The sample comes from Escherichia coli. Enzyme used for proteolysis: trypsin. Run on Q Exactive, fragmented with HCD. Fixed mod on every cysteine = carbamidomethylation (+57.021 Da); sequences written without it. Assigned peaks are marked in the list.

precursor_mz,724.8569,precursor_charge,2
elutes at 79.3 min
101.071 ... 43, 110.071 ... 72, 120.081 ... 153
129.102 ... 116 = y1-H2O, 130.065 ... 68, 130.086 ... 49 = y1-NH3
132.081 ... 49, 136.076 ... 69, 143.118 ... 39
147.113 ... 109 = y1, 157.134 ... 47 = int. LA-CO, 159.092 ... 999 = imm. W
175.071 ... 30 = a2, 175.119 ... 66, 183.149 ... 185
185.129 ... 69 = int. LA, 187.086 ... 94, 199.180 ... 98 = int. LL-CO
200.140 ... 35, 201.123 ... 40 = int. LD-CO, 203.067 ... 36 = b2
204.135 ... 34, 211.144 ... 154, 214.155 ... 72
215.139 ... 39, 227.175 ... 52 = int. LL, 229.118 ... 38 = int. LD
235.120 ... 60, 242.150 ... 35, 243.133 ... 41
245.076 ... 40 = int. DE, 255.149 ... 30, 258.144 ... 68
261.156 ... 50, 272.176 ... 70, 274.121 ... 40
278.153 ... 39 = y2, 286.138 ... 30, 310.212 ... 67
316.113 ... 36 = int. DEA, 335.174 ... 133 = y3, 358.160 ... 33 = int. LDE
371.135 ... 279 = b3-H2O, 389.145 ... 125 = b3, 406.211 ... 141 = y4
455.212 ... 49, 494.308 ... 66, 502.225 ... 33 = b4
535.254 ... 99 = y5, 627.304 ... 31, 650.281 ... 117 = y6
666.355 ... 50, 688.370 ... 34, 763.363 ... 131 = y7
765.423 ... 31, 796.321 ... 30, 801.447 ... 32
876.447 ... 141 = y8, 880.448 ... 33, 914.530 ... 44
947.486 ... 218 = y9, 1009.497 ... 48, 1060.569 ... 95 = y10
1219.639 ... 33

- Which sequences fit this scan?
  DSWLALLDEAGMK (prob. 99%)

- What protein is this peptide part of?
  Ribosomal RNA small subunit methyltransferase B (rsmB, P36929), residues 186 to 198.

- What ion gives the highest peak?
  Identity of m/z 159.092: imm. W - the immonium ion of tryptophan.